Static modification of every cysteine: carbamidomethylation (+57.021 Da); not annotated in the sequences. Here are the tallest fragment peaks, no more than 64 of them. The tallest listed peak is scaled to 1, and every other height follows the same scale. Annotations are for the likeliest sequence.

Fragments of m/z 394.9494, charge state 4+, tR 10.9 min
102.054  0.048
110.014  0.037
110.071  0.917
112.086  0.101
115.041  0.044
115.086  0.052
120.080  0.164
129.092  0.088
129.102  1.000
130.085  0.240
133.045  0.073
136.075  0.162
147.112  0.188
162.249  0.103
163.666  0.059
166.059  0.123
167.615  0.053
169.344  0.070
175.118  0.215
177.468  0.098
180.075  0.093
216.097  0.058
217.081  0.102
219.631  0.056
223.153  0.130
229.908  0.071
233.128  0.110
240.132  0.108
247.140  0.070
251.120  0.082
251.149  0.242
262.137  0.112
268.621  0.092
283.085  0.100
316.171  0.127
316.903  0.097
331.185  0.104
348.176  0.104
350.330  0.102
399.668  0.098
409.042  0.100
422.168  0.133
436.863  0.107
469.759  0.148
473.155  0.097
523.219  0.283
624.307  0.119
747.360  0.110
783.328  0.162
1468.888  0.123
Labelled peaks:
129.102  y1-H2O
110.071  imm. H
523.219  y4
130.085  y1-NH3
147.112  y1
783.328  y6
136.075  imm. Y
422.168  y3
262.137  y2
102.054  imm. E
Peptide: KIHTGEKPYTCDK (confidence 0.90)
Calculated monoisotopic mass: 1575.7715 Da
Error: -1.9 ppm
Matched intensity: 45%
Neutral mass: 1575.768 Da

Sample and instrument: Conditions of this sample: run type: standard. How were the ions fragmented? By HCD. Sample: chemically synthesised peptides.